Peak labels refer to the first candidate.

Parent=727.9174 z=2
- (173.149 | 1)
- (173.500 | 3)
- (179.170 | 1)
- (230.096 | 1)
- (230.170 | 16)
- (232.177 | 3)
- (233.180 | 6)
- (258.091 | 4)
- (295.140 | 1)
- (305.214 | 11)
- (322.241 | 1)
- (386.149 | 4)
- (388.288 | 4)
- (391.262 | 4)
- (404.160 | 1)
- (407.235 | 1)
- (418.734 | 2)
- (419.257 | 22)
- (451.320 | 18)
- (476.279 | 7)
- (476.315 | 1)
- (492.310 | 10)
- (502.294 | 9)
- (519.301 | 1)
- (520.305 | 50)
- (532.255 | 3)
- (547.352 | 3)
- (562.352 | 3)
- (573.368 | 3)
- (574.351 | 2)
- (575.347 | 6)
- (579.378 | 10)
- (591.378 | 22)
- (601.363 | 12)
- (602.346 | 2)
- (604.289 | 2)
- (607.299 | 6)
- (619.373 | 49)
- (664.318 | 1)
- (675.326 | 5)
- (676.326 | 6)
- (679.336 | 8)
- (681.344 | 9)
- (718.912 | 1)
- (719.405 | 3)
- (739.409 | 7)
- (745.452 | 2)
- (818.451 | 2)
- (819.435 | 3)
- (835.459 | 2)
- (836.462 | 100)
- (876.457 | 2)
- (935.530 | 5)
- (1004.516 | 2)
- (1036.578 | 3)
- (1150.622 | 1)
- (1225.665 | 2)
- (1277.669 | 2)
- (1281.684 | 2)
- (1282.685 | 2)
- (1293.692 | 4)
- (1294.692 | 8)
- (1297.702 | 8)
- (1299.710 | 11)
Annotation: 836.462 is y4 | 520.305 is b2 | 619.373 is b3 | 419.257 is b1 | 591.378 is a3 | 451.320 is y1 | 601.363 is b3-18 | 305.214 is tag ion | 492.310 is a2 | 579.378 is y2 | 502.294 is b2-18 | 739.409 is y3 | 935.530 is y5 | 386.149 is internal PC[Carbamidomethyl]Q | 258.091 is internal PC[Carbamidomethyl] | 391.262 is a1 | 719.405 is prec-17^2 | 1036.578 is y6 | 819.435 is y4-17 | 562.352 is y2-17 | 876.457 is b5 | 818.451 is y4-18 | 1004.516 is b6 | 418.734 is y4^2 | 602.346 is b3-17 | 718.912 is prec-18^2 | 230.096 is internal PC[Carbamidomethyl]-28
Likeliest peptide: [TMTpro]-NTVPC[Carbamidomethyl]QK[TMTpro]
Certainty: very high
Modified residues: a TMTpro tag on the N-terminus, carbamidomethylation on C5 and a TMTpro tag on K7; Elemental formula: C50[13C]14H109N13[15N]4O18S; Theoretical neutral mass: 1453.8208 Da; Precursor error: -0.4 ppm; Bond coverage: 6 of 6; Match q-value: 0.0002; Taxon: Rattus norvegicus; Measured neutral mass: 1453.820 Da

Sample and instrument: Species of origin: Rattus norvegicus. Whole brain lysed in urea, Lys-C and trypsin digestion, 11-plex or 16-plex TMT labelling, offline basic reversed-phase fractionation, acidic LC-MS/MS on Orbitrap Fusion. Sample details: material: whole brain. Digestion of the proteins employed trypsin. Recorded with HCD fragmentation (instrument: Orbitrap Fusion).